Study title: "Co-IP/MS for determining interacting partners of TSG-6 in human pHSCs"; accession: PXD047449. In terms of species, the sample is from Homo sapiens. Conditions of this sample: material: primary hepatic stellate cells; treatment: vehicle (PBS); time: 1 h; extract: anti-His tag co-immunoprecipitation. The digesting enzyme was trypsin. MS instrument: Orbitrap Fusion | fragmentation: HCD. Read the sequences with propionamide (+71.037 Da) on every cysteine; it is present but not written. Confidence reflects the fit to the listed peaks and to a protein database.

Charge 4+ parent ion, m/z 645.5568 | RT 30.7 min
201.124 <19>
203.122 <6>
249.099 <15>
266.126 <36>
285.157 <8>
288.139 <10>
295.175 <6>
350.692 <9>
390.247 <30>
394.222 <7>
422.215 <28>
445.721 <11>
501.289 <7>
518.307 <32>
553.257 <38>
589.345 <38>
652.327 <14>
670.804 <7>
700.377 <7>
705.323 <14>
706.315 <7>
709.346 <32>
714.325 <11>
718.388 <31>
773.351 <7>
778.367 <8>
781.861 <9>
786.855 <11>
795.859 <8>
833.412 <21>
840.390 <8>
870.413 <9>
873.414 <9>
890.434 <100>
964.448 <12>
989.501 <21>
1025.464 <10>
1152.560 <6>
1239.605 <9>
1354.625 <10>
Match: HQGVMVGMGQK(+72.02)DSYVGDEAQSKR
P(correct): 70%
Observed mass: 2578.198 Da
Peaks accounted for:
m/z 390.25: y3
m/z 518.31: y4
m/z 589.35: y5
m/z 295.18: y5++
m/z 718.39: y6
m/z 833.41: y7
m/z 890.43: y8
m/z 445.72: y8++
m/z 989.50: y9
m/z 1152.56: y10
m/z 1239.61: y11
m/z 1354.63: y12
m/z 870.41: y15++
m/z 964.45: y17++
m/z 266.13: b2
m/z 422.22: b4
m/z 553.26: b5
m/z 652.33: b6
m/z 709.35: b7
m/z 840.39: b8
m/z 1025.46: b10
m/z 670.80: b12++
m/z 714.33: b13++
m/z 795.86: b14++
m/z 700.38: y6-H2O
m/z 350.69: y6-H2O++
m/z 873.41: y8-NH3
m/z 249.10: b2-NH3
m/z 705.32: b13-H2O++
m/z 786.86: b14-H2O++
m/z 394.22: a4
m/z 285.16: int(QGV)
m/z 288.14: int(GVM)